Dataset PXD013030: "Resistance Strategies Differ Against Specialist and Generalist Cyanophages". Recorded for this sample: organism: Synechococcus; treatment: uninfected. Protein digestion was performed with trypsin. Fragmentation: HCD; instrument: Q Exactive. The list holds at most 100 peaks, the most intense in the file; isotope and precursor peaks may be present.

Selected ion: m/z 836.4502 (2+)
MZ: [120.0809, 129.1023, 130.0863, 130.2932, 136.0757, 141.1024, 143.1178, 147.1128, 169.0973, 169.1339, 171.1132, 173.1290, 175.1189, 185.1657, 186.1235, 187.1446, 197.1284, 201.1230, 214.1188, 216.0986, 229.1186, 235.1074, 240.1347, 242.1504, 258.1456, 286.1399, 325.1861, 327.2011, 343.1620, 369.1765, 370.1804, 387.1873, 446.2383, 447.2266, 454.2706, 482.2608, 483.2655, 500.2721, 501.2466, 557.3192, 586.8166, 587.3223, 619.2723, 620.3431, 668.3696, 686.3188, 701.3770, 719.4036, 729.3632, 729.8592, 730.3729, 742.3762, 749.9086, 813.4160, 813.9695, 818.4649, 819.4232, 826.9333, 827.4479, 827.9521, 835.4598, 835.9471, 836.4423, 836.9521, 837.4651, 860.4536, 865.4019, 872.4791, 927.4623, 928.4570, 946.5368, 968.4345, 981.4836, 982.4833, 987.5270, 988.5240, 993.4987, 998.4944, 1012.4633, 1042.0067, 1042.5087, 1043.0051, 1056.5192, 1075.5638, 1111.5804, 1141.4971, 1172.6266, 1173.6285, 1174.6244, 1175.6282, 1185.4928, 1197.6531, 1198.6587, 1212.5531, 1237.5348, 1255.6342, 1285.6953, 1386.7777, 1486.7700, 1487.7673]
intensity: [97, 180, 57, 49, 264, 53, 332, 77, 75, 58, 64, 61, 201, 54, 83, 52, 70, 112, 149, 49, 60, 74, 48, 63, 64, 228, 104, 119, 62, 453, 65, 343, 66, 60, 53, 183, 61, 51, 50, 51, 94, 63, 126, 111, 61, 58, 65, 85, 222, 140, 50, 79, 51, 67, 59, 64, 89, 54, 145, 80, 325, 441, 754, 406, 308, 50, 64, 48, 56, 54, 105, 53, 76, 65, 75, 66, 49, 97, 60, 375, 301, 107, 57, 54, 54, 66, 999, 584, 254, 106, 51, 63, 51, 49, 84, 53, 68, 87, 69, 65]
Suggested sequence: [Carbamidomethyl]-LDTLPEGAVVGTSSLR, 0.80 or LD[Carbamidomethyl]TLPEGAVVGTSSLR, 0.05
Annotated peaks for the first candidate: 175.1189 y1+, 620.3431 y6+, 719.4036 y7+, 818.4649 y8+, 946.5368 y10+, 1075.5638 y11+, 1172.6266 y12+, 586.8166 y12++, 1285.6953 y13+, 1386.7777 y14+, 171.1132 b1+, 286.1399 b2+, 387.1873 b3+, 500.2721 b4+, 872.4791 y9-NH3+, 369.1765 b3-H2O+, 482.2608 b4-H2O+, 143.1178 a1+, 258.1456 a2+, 827.4479 precursor-H2O++, 173.1290 int(SL-CO), 201.1230 int(SL), 327.2011 int(GAVV), 370.1804 b3-H2O+ isotope, 483.2655 b4-H2O+ isotope, 587.3223 y12++ isotope, 827.9521 precursor-H2O++ isotope, 1173.6285 y12+ isotope, 1174.6244 y12+ 2nd isotope, 1175.6282 y12+ 3rd isotope